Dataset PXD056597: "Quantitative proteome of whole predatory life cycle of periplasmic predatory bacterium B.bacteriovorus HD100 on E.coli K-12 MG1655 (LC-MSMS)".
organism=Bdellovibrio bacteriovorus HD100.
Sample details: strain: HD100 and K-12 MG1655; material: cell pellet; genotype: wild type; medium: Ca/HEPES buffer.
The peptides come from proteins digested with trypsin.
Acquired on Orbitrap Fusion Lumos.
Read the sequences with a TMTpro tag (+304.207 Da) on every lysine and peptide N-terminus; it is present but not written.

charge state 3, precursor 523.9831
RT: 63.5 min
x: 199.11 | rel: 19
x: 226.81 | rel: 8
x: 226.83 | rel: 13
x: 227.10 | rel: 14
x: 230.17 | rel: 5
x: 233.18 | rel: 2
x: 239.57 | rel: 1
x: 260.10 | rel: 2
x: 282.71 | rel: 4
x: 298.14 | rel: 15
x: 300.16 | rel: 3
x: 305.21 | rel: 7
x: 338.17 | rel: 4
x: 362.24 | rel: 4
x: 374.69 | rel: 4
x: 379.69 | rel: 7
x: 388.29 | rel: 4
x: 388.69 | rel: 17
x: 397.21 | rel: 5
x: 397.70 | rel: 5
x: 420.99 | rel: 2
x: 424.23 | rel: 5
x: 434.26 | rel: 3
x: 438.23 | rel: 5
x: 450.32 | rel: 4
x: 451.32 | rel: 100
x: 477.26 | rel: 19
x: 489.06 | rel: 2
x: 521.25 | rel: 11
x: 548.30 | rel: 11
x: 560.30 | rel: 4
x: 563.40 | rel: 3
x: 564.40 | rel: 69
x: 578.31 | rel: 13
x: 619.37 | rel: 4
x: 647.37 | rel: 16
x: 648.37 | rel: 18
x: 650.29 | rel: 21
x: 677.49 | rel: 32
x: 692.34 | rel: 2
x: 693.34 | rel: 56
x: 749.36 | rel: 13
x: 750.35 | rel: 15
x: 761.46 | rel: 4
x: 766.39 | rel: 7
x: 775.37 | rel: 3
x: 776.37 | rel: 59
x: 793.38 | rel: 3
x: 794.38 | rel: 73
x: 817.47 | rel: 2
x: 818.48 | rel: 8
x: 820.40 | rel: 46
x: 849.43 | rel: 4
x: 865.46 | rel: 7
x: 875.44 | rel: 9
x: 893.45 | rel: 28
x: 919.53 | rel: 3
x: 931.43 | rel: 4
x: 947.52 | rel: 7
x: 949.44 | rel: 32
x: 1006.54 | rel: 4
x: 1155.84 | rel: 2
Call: GDTDTVLLK
ID confidence: firm
Modifications: only the fixed ones
Formula: C57[13C]14H122N12[15N]4O22
Theoretical neutral mass: 1568.9271 Da
Precursor error: +0.3 ppm
Protein match: Type I restriction enzyme endonuclease subunit (hsdR, Q6MH63)
Neutral mass: 1568.927 Da
Residues the ladder does not order: none
Fragment annotation: y1 at 451.32 | y2 at 564.40 | y2²⁺ at 282.71 | y3 at 677.49 | b1 at 362.24 | b2 at 477.26 | b3 at 578.31 | b4 at 693.34 | b5 at 794.38 | b6 at 893.45 | b7 at 1006.54 | b3-H2O at 560.30 | b5-H2O at 776.37 | b6-H2O at 875.44 | a5 at 766.39 | a6 at 865.46 | intact tag at 305.21